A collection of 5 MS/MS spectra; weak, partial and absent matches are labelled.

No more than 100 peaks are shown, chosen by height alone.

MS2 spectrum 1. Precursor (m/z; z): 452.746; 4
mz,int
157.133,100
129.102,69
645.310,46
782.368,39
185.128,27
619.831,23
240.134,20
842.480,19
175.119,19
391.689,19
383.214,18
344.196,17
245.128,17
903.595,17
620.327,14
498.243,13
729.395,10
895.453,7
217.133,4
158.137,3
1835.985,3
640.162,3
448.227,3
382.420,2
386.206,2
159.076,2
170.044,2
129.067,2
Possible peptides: {"ALAGEKPFVIHFDAHR": "99%"}
Calculated monoisotopic mass: 1806.9529 Da
Bond coverage: 7 of 15
Protein match: Putative agmatinase (NVIE_016870, A0A060HS16)
Location: 100-115
Residues the ladder does not order: A1-L2, A3-V9, A14-H15
Fragment ions: 129.07: int AG, 157.13: a2, 158.14: a2 M+1, 175.12: y1, 185.13: b2, 217.13: int PF-CO, 245.13: int PF, 344.20: int PFV, 383.21: y3, 391.69: y6++, 448.23: y7++, 498.24: y4, 645.31: y5, 782.37: y6, 895.45: y7

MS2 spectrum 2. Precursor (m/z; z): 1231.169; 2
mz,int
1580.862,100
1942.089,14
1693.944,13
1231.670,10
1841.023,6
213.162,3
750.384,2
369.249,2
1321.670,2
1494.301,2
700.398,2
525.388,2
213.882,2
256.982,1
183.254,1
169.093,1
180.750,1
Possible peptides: {"LGYSVTFLPVTQEGLVRPEDLK": "60%", "something unlisted": "40%"}
Fragment ions: 213.16: int LV, 750.38: b7-H2O, 1580.86: y14, 1693.94: y15, 1841.02: y16, 1942.09: y17

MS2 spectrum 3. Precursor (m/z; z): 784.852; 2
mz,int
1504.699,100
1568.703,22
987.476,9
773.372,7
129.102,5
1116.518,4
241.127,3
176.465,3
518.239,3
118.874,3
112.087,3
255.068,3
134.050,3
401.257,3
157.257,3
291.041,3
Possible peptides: {"RAWFPDVDEM[Oxidation]MR": "50%", "RAWFPDVDEMM[Oxidation]R": "35%"}
Protein match: Heat shock protein Hsp20 (hsp20-4, A0A060HNB5)
Location: 14-25
Fragment ions, assuming the first: 112.09: imm R-NH3, 518.24: y4-CH4SO, 773.37: b6, 987.48: b8, 1116.52: b9, 1568.70: p

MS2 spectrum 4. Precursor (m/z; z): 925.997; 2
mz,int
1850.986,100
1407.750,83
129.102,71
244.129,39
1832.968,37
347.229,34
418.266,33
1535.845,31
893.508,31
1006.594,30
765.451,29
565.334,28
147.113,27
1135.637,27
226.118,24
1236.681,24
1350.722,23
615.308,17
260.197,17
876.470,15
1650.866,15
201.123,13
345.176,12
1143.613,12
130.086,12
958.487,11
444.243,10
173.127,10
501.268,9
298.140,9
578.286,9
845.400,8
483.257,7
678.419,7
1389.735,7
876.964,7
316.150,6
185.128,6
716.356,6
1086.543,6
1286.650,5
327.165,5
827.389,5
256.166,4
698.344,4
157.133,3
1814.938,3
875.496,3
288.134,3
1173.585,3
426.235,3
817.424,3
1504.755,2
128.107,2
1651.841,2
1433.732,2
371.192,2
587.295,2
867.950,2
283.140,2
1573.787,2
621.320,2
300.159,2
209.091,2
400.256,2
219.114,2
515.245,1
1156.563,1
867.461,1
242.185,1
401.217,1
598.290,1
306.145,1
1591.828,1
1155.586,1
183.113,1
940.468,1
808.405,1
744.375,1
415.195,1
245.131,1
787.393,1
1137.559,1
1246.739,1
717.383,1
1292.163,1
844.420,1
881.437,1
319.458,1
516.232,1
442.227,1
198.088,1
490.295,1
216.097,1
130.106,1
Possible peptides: {"VTDKGNTEIQSLFASLK": "99%"}
Calculated monoisotopic mass: 1849.9785 Da
Bond coverage: 16 of 16
Protein match: Riboflavin kinase (ribK, A0A060HLP7)
Location: 69-85
Residues the ladder does not order: none
Fragment ions: 129.10: y1-H2O, 130.09: y1-NH3, 130.11: y1-H2O M+1, 147.11: y1, 173.13: a2, 183.11: b2-H2O, 198.09: int NT-H2O, 201.12: b2, 216.10: int NT, 219.11: int FA, 242.19: y2-H2O, 244.13: int DK, 245.13: int DK M+1, 260.20: y2, 288.13: int FAS-H2O, 298.14: b3-H2O, 306.15: int FAS, 316.15: b3, 327.17: int TDK-H2O, 345.18: int TDK, 347.23: y3, 371.19: int EIQ, 400.26: y4-H2O, 401.22: int KGNT, 415.20: int DKGN, 418.27: y4, 426.24: b4-H2O, 444.24: b4, 483.26: b5-H2O, 501.27: b5, 565.33: y5, 578.29: b11-H2O++, 587.30: b11++, 598.29: b6-NH3, 615.31: b6, 678.42: y6, 698.34: b7-H2O, 716.36: b7, 744.38: b14-NH3++, 765.45: y7, 787.39: b15-H2O++, 817.42: y15-NH3++, 827.39: b8-H2O, 845.40: b8, 867.46: y16-H2O++, 867.95: y16-NH3++, 875.50: y8-H2O, 876.47: y16++, 876.96: y16++ M+1, 893.51: y8, 940.47: b9-H2O, 958.49: b9, 1006.59: y9, 1086.54: b10, 1135.64: y10, 1173.59: b11, 1236.68: y11, 1286.65: b12, 1350.72: y12, 1389.74: y13-H2O, 1407.75: y13, 1433.73: b13, 1504.76: b14, 1535.85: y14, 1573.79: b15-H2O, 1650.87: y15, 1850.99: p

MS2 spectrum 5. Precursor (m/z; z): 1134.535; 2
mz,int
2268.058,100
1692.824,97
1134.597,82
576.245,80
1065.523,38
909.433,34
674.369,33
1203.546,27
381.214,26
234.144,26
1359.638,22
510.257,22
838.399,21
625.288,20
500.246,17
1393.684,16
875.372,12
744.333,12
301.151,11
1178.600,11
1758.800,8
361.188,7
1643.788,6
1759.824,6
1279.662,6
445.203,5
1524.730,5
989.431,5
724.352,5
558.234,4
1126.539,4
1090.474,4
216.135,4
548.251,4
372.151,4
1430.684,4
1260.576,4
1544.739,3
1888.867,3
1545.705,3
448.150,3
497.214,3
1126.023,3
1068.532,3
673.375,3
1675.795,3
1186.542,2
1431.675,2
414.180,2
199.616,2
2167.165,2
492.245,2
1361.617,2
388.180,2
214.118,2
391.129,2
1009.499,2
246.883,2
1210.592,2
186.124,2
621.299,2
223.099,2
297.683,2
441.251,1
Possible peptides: {"KGDSGMPAMNTIGVANVDEFSK": "99%"}
Calculated monoisotopic mass: 2267.0562 Da
Bond coverage: 18 of 21
Protein match: Putative glyoxalase/bleomycin resistance domain protein (NVIE_017150, A0A060HHB4)
Location: 58-79
Residues the ladder does not order: K1-G2, P7-A8, S21-K22
Fragment ions: 186.12: b2, 214.12: int NV, 216.14: y2-H2O, 234.14: y2, 301.15: b3, 381.21: y3, 388.18: b4, 391.13: int DSGM, 414.18: int PAMN, 445.20: b5, 492.25: y4-H2O, 510.26: y4, 548.25: a6, 558.23: b6-H2O, 576.25: b6, 625.29: y5, 724.35: y6, 744.33: b8, 838.40: y7, 875.37: b9, 909.43: y8, 989.43: b10, 1065.52: y10, 1090.47: b11, 1126.02: p-NH3++, 1178.60: y11, 1186.54: b12-NH3, 1203.55: b12, 1260.58: b13, 1279.66: y12, 1359.64: b14, 1393.68: y13, 1430.68: b15, 1431.68: b15 M+1, 1524.73: y14, 1544.74: b16, 1643.79: b17, 1675.80: y16-NH3, 1692.82: y16, 1758.80: b18, 2268.06: p

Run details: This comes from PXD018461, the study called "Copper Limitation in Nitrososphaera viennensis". The biological source of the sample is Nitrososphaera viennensis EN76. The digestion used trypsin. Mass spectrometer used: Q Exactive Plus. Where isotope peaks gave a fragment's charge, it was converted to its singly charged m/z.